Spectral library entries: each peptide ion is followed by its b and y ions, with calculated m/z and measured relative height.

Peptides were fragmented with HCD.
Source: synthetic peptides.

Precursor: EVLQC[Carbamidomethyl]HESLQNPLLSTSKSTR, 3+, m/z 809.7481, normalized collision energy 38
175.119 26 y1
229.118 22 b2
276.167 6 y2
363.199 5 y3
578.326 17 y5
612.788 4 b10^2
679.373 25 y6
766.405 100 y7
879.489 91 y8
896.393 11 b7
983.425 16 b8
992.573 23 y9
1076.539 5 b19^2
1089.626 51 y10
1096.509 12 b9
1203.669 14 y11
1224.568 11 b10
1338.611 6 b11

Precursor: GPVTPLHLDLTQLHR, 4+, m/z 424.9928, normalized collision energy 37
155.081 100 b2
156.593 10 y2^2
175.119 75 y1
213.135 7 y3^2
254.150 9 b3
312.178 63 y2
327.688 5 y5^2
355.198 4 b4
378.212 4 y9^3
384.230 2 y6^2
408.242 9 b8^2
425.262 81 y3
498.285 5 y8^2
553.320 55 y4
566.815 42 y9^2
623.357 9 y10^2
654.368 45 y5
671.883 5 y11^2
722.407 3 y12^2
767.452 39 y6
882.479 80 y7
995.563 66 y8
1132.622 19 y9
1245.706 3 y10

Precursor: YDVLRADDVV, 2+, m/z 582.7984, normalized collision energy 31
118.086 30 y1
217.155 6 y2
279.098 28 b2
378.166 7 b3
417.211 1 b7^2
474.725 19 b8^2
647.351 4 b5
674.347 7 y6
718.388 2 b6
787.431 14 y7
833.415 6 b7
886.499 18 y8
948.442 100 b8
1001.526 11 y9
1047.510 33 b9

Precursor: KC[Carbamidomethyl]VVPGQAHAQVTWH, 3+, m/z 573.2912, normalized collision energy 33
156.077 100 y1
289.133 6 b2
342.156 10 y2
388.201 3 b3
439.717 3 y7^2
443.204 4 y3
487.270 6 b4
489.253 2 b9^2
524.771 2 b10^2
542.272 2 y4
567.776 2 y10^2
588.801 3 b11^2
616.302 17 y11^2
665.836 2 y12^2
670.331 1 y5
741.368 4 y6
840.440 2 b8
878.427 2 y7
949.464 1 y8
1077.522 1 y9

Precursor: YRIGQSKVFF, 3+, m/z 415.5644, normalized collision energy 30
166.086 100 y1
217.132 6 b3^2
313.155 17 y2
320.172 37 b2
417.235 7 b7^2
433.256 5 b3
466.769 34 b8^2
490.277 25 b4
540.318 21 y4
541.311 14 y9^2
618.336 25 b5
627.350 16 y5
705.368 15 b6
833.463 13 b7

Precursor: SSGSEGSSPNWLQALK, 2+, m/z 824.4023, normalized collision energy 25
147.113 19 y1
175.071 5 b2
232.093 4 b3
260.197 15 y2
319.125 12 b4
331.234 29 y3
448.167 20 b5
459.293 30 y4
485.279 2 y8^2
505.189 8 b6
572.377 23 y5
592.221 12 b7
665.344 6 y12^2
679.253 15 b8
708.859 6 y13^2
737.370 14 y14^2
758.456 7 y6
780.886 3 y15^2
872.499 5 y7
890.349 2 b10
969.552 100 y8
1056.584 51 y9
1076.428 5 b11
1143.616 22 y10
1189.512 5 b12
1200.637 55 y11
1317.571 4 b13
1329.680 12 y12
1388.608 4 b14
1473.733 2 y14
1501.692 2 b15

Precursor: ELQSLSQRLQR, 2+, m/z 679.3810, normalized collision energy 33
175.119 100 y1
243.134 14 b2
303.178 16 y2
350.714 3 y5^2
371.193 17 b3
394.230 3 y6^2
416.262 23 y3
450.772 8 y7^2
458.225 14 b4
494.288 14 y8^2
558.318 30 y9^2
571.309 5 b5
614.860 94 y10^2
700.421 3 y5
787.453 9 y6
900.537 6 y7
942.500 12 b8
987.569 11 y8
1055.584 11 b9
1115.628 5 y9
1183.643 33 b10

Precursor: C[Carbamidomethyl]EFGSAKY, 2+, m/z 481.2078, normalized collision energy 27
182.081 24 y1
290.081 68 b2
310.176 21 y2
336.671 5 y6^2
381.213 8 y3
390.671 5 b7^2
437.149 15 b3
468.245 9 y4
494.170 4 b4
525.267 45 y5
581.202 3 b5
652.240 7 b6
672.335 100 y6
780.334 4 b7
801.378 13 y7